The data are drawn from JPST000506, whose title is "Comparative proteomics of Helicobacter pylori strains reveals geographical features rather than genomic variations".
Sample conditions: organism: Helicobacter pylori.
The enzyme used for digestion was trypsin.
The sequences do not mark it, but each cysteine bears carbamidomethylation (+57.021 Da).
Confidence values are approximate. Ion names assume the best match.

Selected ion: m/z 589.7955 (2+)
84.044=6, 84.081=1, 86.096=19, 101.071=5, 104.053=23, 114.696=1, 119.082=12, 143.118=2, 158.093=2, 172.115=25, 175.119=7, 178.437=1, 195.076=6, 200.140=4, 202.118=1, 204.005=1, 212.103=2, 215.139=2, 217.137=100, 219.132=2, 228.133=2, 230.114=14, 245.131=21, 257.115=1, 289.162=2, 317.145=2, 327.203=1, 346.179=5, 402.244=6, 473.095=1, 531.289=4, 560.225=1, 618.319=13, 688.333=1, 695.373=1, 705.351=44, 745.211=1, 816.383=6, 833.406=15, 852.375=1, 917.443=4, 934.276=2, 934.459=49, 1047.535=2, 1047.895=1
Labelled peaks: 175.12 is y1 +R; 289.16 is y2 +N; 402.24 is y3 +L; 531.29 is y4 +E; 618.32 is y5 +S; 705.35 is y6 +S; 833.41 is y7 +Q; 934.46 is y8 +T; 1047.54 is y9 +I; 245.13 is b2 +MI; 346.18 is b3 +T; 158.09 is y1-NH3; 688.33 is y6-NH3; 816.38 is y7-NH3; 917.44 is y8-NH3; 217.14 is a2; 200.14 is internal-LN-CO; 202.12 is internal-TQ-CO; 212.10 is internal-TQ-H2O; 215.14 is internal-IT; 228.13 is internal-LN; 230.11 is internal-TQ; 317.15 is internal-TQS; 84.04 is imm. E-H2O; 86.10 is imm. L/I; 101.07 is imm. Q; 104.05 is imm. M
Rank 1: MITQSSELNR (almost certain)
Modifications: none
Chemical formula: C47H83N15O18S
Calculated mass: 1177.5761 Da
Precursor mass error: +0.3 ppm
Bonds covered: 9 of 9
Precursor neutral mass: 1177.576 Da
Stretches of unproven order: none